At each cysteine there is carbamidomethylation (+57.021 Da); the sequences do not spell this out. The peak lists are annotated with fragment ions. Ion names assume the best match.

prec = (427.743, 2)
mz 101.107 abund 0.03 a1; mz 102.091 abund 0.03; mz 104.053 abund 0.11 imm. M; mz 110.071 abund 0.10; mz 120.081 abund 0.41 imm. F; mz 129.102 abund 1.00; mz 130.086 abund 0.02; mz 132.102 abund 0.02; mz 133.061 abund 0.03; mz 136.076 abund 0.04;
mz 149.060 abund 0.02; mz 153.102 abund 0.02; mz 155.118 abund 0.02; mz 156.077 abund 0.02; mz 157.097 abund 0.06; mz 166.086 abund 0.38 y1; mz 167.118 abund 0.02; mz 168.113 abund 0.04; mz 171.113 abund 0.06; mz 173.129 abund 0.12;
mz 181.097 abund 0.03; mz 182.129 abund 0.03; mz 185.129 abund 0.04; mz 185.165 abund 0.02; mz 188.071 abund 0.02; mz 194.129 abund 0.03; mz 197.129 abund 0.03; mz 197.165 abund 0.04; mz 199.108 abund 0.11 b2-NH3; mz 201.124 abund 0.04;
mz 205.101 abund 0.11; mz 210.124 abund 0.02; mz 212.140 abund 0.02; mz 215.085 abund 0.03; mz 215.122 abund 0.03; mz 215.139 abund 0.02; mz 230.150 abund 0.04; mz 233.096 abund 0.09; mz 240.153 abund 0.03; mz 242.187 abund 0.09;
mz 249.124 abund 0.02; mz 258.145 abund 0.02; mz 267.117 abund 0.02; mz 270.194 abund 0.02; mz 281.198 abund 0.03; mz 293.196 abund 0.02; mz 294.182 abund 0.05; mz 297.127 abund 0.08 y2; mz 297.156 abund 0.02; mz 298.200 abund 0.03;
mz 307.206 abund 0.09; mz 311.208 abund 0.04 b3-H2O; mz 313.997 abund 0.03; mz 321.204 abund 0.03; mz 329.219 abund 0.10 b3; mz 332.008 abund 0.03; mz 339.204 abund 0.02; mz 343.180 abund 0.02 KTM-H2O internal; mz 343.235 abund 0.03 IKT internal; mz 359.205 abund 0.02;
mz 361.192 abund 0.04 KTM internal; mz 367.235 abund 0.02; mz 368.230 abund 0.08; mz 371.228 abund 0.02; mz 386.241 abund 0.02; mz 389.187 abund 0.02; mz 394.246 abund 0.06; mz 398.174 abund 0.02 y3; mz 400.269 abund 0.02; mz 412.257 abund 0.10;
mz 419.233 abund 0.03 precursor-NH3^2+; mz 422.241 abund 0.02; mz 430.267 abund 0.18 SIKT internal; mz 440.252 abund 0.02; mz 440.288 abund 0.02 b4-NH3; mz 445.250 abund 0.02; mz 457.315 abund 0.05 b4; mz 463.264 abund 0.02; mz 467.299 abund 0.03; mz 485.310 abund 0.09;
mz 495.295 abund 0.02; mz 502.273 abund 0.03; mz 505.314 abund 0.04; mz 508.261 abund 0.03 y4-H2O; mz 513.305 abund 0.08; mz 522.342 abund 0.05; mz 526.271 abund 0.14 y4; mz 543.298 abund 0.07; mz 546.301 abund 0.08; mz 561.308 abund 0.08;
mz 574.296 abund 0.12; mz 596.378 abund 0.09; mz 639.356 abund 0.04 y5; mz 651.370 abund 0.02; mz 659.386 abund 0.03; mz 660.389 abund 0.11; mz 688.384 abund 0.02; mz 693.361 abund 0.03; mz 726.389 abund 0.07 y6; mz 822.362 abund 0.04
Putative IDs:
1. KSIKTMF	0.99
Mods: none
Calculated monoisotopic mass: 853.4732 Da
Share of listed intensity explained: 31%
Backbone bonds with an ion: 6 of 6
Protein: Pescadillo homolog (lpd-7, Q95Y89)
Position in protein: 308-314
Taxon: Caenorhabditis elegans
Measured neutral mass: 853.471 Da
Termini: one end was not made by the enzyme

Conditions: Sampled organism(s): Caenorhabditis elegans. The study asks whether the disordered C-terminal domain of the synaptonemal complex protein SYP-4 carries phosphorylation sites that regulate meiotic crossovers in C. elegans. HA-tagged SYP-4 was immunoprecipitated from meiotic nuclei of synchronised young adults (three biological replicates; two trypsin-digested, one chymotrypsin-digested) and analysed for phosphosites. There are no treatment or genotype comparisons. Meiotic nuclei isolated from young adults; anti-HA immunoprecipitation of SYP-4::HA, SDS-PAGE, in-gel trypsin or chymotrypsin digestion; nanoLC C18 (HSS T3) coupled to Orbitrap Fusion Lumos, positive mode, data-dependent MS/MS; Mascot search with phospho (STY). Conditions of this sample: strain: syp-4::ha(ie29); gfp::cosa-1(meIs8); genotype: HA-tagged SYP-4, GFP-tagged COSA-1; material: meiotic nuclei from germline; time: young adult (48 hours after L1); medium: peptone-enriched nematode growth medium with E. coli OP50; treatment: bait: anti-HA antibody (SYP-4::HA); extract: anti-HA immunoprecipitation, in-gel digestion. Proteins were proteolysed with chymotrypsin.